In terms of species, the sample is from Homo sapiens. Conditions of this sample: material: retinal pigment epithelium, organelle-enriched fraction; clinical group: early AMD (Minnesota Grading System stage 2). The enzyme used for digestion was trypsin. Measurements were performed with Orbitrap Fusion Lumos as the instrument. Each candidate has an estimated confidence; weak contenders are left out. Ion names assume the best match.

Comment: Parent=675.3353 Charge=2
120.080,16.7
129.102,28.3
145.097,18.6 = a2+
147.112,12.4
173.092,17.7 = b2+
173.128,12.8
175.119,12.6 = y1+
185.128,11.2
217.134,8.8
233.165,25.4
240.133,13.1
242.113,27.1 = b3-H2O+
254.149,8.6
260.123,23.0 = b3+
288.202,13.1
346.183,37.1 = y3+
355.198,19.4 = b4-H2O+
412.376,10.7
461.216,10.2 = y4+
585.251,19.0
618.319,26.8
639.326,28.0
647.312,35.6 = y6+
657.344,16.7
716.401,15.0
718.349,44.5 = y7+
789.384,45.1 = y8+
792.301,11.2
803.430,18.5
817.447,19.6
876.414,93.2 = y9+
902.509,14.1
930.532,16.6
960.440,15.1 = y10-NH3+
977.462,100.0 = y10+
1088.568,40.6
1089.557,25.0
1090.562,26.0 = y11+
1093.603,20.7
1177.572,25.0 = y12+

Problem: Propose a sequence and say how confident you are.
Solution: TASLTSAASVDGNR [99%]